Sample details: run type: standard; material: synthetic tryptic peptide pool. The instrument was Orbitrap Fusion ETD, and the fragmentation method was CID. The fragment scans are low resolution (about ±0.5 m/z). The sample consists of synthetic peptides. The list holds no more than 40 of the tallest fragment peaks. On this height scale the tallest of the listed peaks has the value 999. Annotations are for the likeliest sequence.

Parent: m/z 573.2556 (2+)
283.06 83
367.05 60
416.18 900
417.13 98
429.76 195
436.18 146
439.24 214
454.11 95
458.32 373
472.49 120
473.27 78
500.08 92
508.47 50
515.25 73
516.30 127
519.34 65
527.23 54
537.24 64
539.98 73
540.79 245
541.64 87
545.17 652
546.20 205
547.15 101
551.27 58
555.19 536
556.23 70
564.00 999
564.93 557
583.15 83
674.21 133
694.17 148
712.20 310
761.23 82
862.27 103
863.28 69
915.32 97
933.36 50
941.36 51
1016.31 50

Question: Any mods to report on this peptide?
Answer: No.

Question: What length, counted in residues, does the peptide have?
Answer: 11 residues in total.

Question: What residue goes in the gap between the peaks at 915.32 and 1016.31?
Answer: Observed 100.99, residue mass 101.05, matched to threonine (T).

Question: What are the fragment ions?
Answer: y4+ 416.18, y5+ +E 545.17, y6+ +E 674.21, y7+ +S 761.23, y8++ +P 429.76, y9+ +G 915.32, y9++ 458.32, y10+ +T 1016.31, y5-H2O+ 527.23, b4-H2O+ 367.05, b5-H2O+ 454.11, b6-H2O+ 583.15, b7-H2O+ 712.20, precursor-H2O++ 564.00, y4+ isotope 417.13, y5+ isotope 546.20

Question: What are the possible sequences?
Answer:
  ETGPSEEPSGR, very high, 99%

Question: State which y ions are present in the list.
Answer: y4, y5, y6, y7, y8, y9 and y10.